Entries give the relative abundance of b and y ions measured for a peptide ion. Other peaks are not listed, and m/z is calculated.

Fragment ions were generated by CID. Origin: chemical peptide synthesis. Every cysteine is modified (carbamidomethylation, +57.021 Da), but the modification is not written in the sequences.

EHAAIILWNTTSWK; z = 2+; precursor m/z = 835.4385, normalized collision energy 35
```text
"267.109","6" (b2)
"333.192","3" (y2)
"338.146","8" (b3)
"374.721","1" (b7^2+)
"409.183","11" (b4)
"420.224","7" (y3)
"461.725","1" (y7^2+)
"518.267","1" (y8^2+)
"521.272","8" (y4)
"522.267","35" (b5)
"575.306","2" (b10^2+)
"622.320","10" (y5)
"631.351","1" (y10^2+)
"635.351","36" (b6)
"666.869","3" (y11^2+)
"702.388","6" (y12^2+)
"736.362","39" (y6)
"748.435","45" (b7)
"762.386","7" (b13^2+)
"770.917","10" (y13^2+)
"922.442","88" (y7)
"934.515","27" (b8)
"1035.526","78" (y8)
"1048.557","5" (b9)
"1148.610","100" (y9)
"1149.605","34" (b10)
"1250.653","5" (b11)
"1261.694","31" (y10)
"1332.731","23" (y11)
"1337.685","4" (b12)
"1403.768","33" (y12)
"1523.764","6" (b13)
```

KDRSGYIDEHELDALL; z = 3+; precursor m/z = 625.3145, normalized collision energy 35
```text
"244.129","1" (b2)
"244.135","1" (b4^2+)
"245.186","2" (y2)
"272.646","1" (b5^2+)
"316.223","1" (y3)
"354.177","1" (b6^2+)
"400.230","1" (b3)
"405.721","1" (y7^2+)
"410.719","1" (b7^2+)
"431.250","1" (y4)
"468.233","1" (b8^2+)
"470.243","1" (y8^2+)
"487.262","1" (b4)
"532.754","2" (b9^2+)
"544.284","26" (b5)
"544.334","26" (y5)
"601.283","1" (b10^2+)
"665.805","1" (b11^2+)
"665.830","1" (y11^2+)
"673.377","1" (y6)
"707.347","1" (b6)
"722.347","2" (b12^2+)
"737.857","1" (y13^2+)
"779.860","4" (b13^2+)
"810.436","1" (y7)
"815.379","48" (b14^2+)
"815.907","48" (y14^2+)
"820.431","1" (b7)
"871.921","100" (b15^2+)
"935.458","1" (b8)
"939.478","1" (y8)
"1054.505","1" (y9)
"1387.674","1" (y12)
```

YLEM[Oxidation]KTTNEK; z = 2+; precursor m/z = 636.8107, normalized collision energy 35
```text
"276.155","18" (y2)
"277.155","62" (b2)
"341.167","2" (b5^2+)
"360.698","2" (y6^2+)
"390.198","15" (y3)
"406.197","26" (b3)
"434.216","24" (y7^2+)
"442.215","1" (b7^2+)
"491.246","38" (y4)
"498.737","55" (y8^2+)
"499.237","55" (b8^2+)
"553.233","21" (b4)
"555.279","55" (y9^2+)
"563.758","6" (b9^2+)
"592.294","89" (y5)
"681.328","14" (b5)
"720.389","54" (y6)
"782.375","16" (b6)
"867.424","80" (y7)
"883.423","11" (b7)
"996.467","100" (y8)
"997.466","51" (b8)
"1109.551","9" (y9)
"1126.509","30" (b9)
```

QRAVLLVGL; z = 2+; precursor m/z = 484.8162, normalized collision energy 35
```text
"189.123","45" (y2)
"228.140","1" (b4^2+)
"285.167","2" (b2)
"288.192","36" (y3)
"341.224","10" (b6^2+)
"356.204","2" (b3)
"390.758","100" (b7^2+)
"401.276","13" (y4)
"419.269","86" (b8^2+)
"455.272","14" (b4)
"514.360","11" (y5)
"568.357","18" (b5)
"613.428","1" (y6)
"681.441","74" (b6)
"684.465","2" (y7)
"780.509","99" (b7)
"837.531","13" (b8)
"840.567","1" (y8)
```

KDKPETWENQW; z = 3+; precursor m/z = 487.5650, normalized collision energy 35
```text
"205.097","18" (y1)
"244.129","1" (b2)
"333.156","2" (y2)
"350.187","1" (b6^2+)
"372.224","1" (b3)
"443.227","3" (b7^2+)
"447.199","2" (y3)
"469.277","2" (b4)
"507.748","18" (b8^2+)
"564.770","14" (b9^2+)
"576.241","1" (y4)
"598.320","1" (b5)
"609.283","1" (y9^2+)
"628.799","100" (b10^2+)
"666.796","1" (y10^2+)
"699.367","1" (b6)
"762.321","1" (y5)
"863.368","1" (y6)
"885.446","1" (b7)
"1014.489","1" (b8)
"1128.532","1" (b9)
```